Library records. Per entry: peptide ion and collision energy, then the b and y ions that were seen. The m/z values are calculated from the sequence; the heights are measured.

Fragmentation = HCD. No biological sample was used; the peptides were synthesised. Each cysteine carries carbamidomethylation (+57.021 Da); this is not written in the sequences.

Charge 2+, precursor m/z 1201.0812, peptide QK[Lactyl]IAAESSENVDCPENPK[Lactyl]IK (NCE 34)
#1 147.113 : 0.12 <y1>
#2 329.182 : 0.90 <b2>
#3 442.266 : 0.28 <b3>
#4 557.366 : 1.00 <y4>
#5 671.409 : 0.19 <y5>
#6 897.504 : 0.44 <y7>

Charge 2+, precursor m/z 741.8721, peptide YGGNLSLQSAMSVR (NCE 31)
#1 175.119 : 0.93 <y1>
#2 221.092 : 1.00 <b2>
#3 274.187 : 0.07 <y2>
#4 278.114 : 0.20 <b3>
#5 361.219 : 0.09 <y3>
#6 392.156 : 0.29 <b4>
#7 446.239 : 0.11 <y8 2+>
#8 492.260 : 0.20 <y4>
#9 505.241 : 0.19 <b5>
#10 563.297 : 0.35 <y5>
#11 592.273 : 0.01 <b6>
#12 650.329 : 0.47 <y6>
#13 660.340 : 0.11 <y13 2+>
#14 705.357 : 0.16 <b7>
#15 778.388 : 0.79 <y7>
#16 891.472 : 0.43 <y8>
#17 978.504 : 0.94 <y9>
#18 1091.588 : 0.30 <y10>
#19 1122.525 : 0.12 <b11>
#20 1205.631 : 0.07 <y11>
#21 1319.674 : 0.16 <y13>

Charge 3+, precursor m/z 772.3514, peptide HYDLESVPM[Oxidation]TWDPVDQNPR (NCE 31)
#1 175.119 : 0.33 <y1>
#2 265.124 : 0.03 <b4 2+>
#3 272.172 : 0.17 <y2>
#4 301.130 : 0.17 <b2>
#5 373.161 : 0.11 <b6 2+>
#6 386.215 : 0.12 <y3>
#7 413.214 : 0.33 <y7 2+>
#8 416.156 : 0.09 <b3>
#9 514.273 : 0.30 <y4>
#10 529.241 : 0.15 <b4>
#11 563.767 : 0.01 <y9 2+>
#12 595.263 : 0.09 <b10 2+>
#13 614.291 : 0.01 <y10 2+>
#14 658.283 : 0.23 <b5>
#15 736.335 : 0.14 <y12 2+>
#16 745.315 : 0.20 <b6>
#17 825.421 : 1.00 <y7>
#18 829.386 : 0.03 <y14 2+>
#19 844.384 : 0.47 <b7>
#20 940.448 : 0.28 <y8>
#21 941.436 : 0.17 <b8>
#22 950.449 : 0.01 <y16 2+>
#23 965.420 : 0.14 <b16 2+>
#24 1022.441 : 0.01 <b17 2+>
#25 1088.472 : 0.03 <b9>
#26 1089.494 : 0.06 <y18 2+>
#27 1126.528 : 0.16 <y9>
#28 1189.519 : 0.03 <b10>
#29 1227.575 : 0.08 <y10>
#30 1471.663 : 0.01 <y12>
#31 1801.774 : 0.02 <b15>

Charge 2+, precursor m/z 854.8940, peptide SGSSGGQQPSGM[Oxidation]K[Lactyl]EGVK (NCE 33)
#1 145.061 : 0.05 <b2>
#2 147.113 : 0.28 <y1>
#3 232.093 : 0.04 <b3>
#4 303.203 : 0.07 <y3>
#5 432.245 : 0.07 <y4>
#6 433.168 : 0.03 <b6>
#7 510.755 : 0.04 <y9 2+>
#8 561.226 : 0.09 <b7>
#9 632.361 : 0.09 <y5>
#10 689.285 : 0.11 <b8>
#11 779.397 : 0.03 <y6>
#12 836.418 : 0.08 <y7>
#13 923.450 : 0.08 <y8>
#14 1020.503 : 1.00 <y9>
#15 1148.562 : 0.08 <y10>
#16 1276.620 : 0.06 <y11>
#17 1333.642 : 0.06 <y12>
#18 1390.663 : 0.05 <y13>

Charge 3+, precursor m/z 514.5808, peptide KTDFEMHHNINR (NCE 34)
#1 173.092 : 0.02 <b3 2+>
#2 175.119 : 0.35 <y1>
#3 289.162 : 0.11 <y2>
#4 327.178 : 0.47 <y5 2+>
#5 395.707 : 0.29 <y6 2+>
#6 402.246 : 0.19 <y3>
#7 461.227 : 0.19 <y7 2+>
#8 513.727 : 0.03 <b8 2+>
#9 516.289 : 0.74 <y4>
#10 525.749 : 0.10 <y8 2+>
#11 570.748 : 0.04 <b9 2+>
#12 599.283 : 0.38 <y9 2+>
#13 653.348 : 1.00 <y5>
#14 656.796 : 0.32 <y10 2+>
#15 707.320 : 0.71 <y11 2+>
#16 752.328 : 0.03 <b6>
#17 790.407 : 0.50 <y6>
#18 889.387 : 0.11 <b7>
#19 921.447 : 0.24 <y7>
#20 1050.490 : 0.12 <y8>
#21 1197.558 : 0.06 <y9>

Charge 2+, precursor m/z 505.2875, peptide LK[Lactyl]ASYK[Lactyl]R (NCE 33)
#1 175.119 : 0.08 <y1>
#2 314.207 : 0.15 <b2>
#3 375.235 : 0.02 <y2>
#4 385.245 : 0.04 <b3>
#5 448.745 : 0.06 <y6 2+>
#6 538.298 : 0.04 <y3>
#7 625.330 : 0.26 <y4>
#8 696.367 : 1.00 <y5>
#9 896.484 : 0.20 <y6>

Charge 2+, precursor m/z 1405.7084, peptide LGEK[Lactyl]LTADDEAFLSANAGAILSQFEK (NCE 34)
#1 147.113 : 0.45 <y1>
#2 423.224 : 0.47 <y3>
#3 500.271 : 0.93 <b4>
#4 638.314 : 1.00 <y5>
#5 751.398 : 1.00 <y6>
#6 1063.578 : 0.65 <y10>
#7 1335.690 : 0.94 <y13>
#8 1448.774 : 0.62 <y14>

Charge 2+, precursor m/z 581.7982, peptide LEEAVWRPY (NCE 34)
#1 243.134 : 0.69 <b2>
#2 279.134 : 0.28 <y2>
#3 360.695 : 0.02 <y5 2+>
#4 372.177 : 0.16 <b3>
#5 435.235 : 0.22 <y3>
#6 443.214 : 0.09 <b4>
#7 542.282 : 0.02 <b5>
#8 621.314 : 0.80 <y4>
#9 720.383 : 0.42 <y5>
#10 791.420 : 0.57 <y6>
#11 884.462 : 0.05 <b7>
#12 920.462 : 1.00 <y7>
#13 1049.505 : 0.25 <y8>

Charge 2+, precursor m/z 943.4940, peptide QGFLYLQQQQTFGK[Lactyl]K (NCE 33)
#1 147.113 : 0.23 <y1>
#2 186.087 : 0.27 <b2>
#3 333.156 : 1.00 <b3>
#4 347.229 : 0.25 <y2>
#5 404.250 : 0.42 <y3>
#6 446.240 : 0.14 <b4>
#7 551.319 : 0.34 <y4>
#8 609.303 : 0.10 <b5>
#9 652.366 : 0.38 <y5>
#10 780.425 : 0.17 <y6>
#11 908.484 : 0.28 <y7>
#12 1036.542 : 0.39 <y8>
#13 1164.601 : 0.50 <y9>
#14 1277.685 : 0.66 <y10>
#15 1440.748 : 0.56 <y11>
#16 1553.832 : 0.16 <y12>

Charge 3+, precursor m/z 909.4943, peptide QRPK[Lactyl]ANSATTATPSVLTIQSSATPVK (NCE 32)
#1 147.113 : 1.00 <y1>
#2 246.181 : 0.25 <y2>
#3 285.167 : 0.12 <b2>
#4 343.234 : 0.35 <y3>
#5 382.220 : 0.06 <b3>
#6 427.728 : 0.35 <b7 2+>
#7 444.282 : 0.27 <y4>
#8 463.246 : 0.28 <b8 2+>
#9 513.770 : 0.10 <b9 2+>
#10 515.319 : 0.12 <y5>
#11 564.294 : 0.43 <b10 2+>
#12 582.336 : 0.05 <b4>
#13 599.812 : 0.05 <b11 2+>
#14 650.336 : 0.70 <b12 2+>
#15 653.373 : 0.17 <b5>
#16 689.383 : 0.34 <y7>
#17 767.416 : 0.07 <b6>
#18 817.441 : 0.42 <y8>
#19 848.455 : 0.12 <b16 2+>
#20 925.485 : 0.15 <b8>
#21 930.525 : 0.23 <y9>
#22 1026.533 : 0.14 <b9>
#23 1031.573 : 0.71 <y10>
#24 1144.657 : 0.19 <y11>
#25 1198.617 : 0.02 <b11>
#26 1299.665 : 0.51 <b12>
#27 1330.758 : 0.07 <y13>
#28 1427.810 : 0.43 <y14>
#29 1528.858 : 0.04 <y15>

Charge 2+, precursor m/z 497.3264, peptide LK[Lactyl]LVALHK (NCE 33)
#1 147.113 : 0.75 <y1>
#2 284.172 : 0.58 <y2>
#3 314.207 : 0.69 <b2>
#4 397.256 : 0.12 <y3>
#5 427.292 : 0.16 <b3>
#6 440.784 : 0.15 <y7 2+>
#7 468.293 : 0.35 <y4>
#8 567.361 : 0.46 <y5>
#9 680.445 : 1.00 <y6>
#10 880.561 : 0.28 <y7>

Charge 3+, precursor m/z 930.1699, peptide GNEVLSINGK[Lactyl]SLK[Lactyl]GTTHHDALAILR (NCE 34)
#1 172.072 : 0.63 <b2>
#2 175.119 : 0.36 <y1>
#3 288.203 : 0.14 <y2>
#4 301.114 : 1.00 <b3>
#5 400.183 : 0.26 <b4>
#6 401.287 : 0.09 <y3>
#7 454.769 : 0.02 <y8 2+>
#8 472.324 : 0.16 <y4>
#9 513.267 : 0.05 <b5>
#10 523.299 : 0.04 <y9 2+>
#11 573.823 : 0.02 <y10 2+>
#12 585.408 : 0.08 <y5>
#13 600.299 : 0.03 <b6>
#14 624.346 : 0.02 <y11 2+>
#15 652.857 : 0.09 <y12 2+>
#16 656.445 : 0.49 <y6>
#17 752.915 : 0.18 <y13 2+>
#18 771.472 : 0.32 <y7>
#19 809.457 : 0.10 <y14 2+>
#20 852.973 : 0.28 <y15 2+>
#21 908.531 : 0.52 <y8>
#22 953.031 : 0.09 <y16 2+>
#23 981.542 : 0.21 <y17 2+>
#24 1038.563 : 0.26 <y18 2+>
#25 1045.590 : 0.31 <y9>
#26 1095.105 : 0.13 <y19 2+>
#27 1138.621 : 0.26 <y20 2+>
#28 1146.638 : 0.22 <y10>
#29 1195.164 : 0.15 <y21 2+>
#30 1244.698 : 0.04 <y22 2+>
#31 1247.686 : 0.15 <y11>
#32 1304.707 : 0.81 <y12>
#33 1307.695 : 0.05 <b24 2+>
#34 1504.823 : 0.31 <y13>
#35 1617.907 : 0.12 <y14>
#36 1704.939 : 0.19 <y15>
#37 1962.077 : 0.02 <y17>

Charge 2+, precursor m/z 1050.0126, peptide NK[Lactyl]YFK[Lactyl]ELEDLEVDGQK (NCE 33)
#1 147.113 : 0.07 <y1>
#2 315.166 : 1.00 <b2>
#3 332.193 : 0.20 <y3>
#4 447.220 : 0.22 <y4>
#5 478.230 : 0.43 <b3>
#6 546.288 : 0.19 <y5>
#7 625.298 : 0.06 <b4>
#8 675.331 : 0.10 <y6>
#9 788.415 : 0.18 <y7>
#10 903.442 : 0.11 <y8>
#11 1032.484 : 0.19 <y9>
#12 1145.568 : 0.22 <y10>
#13 1274.611 : 0.21 <y11>
#14 1474.727 : 0.24 <y12>
#15 1621.796 : 0.13 <y13>
#16 1784.859 : 0.10 <y14>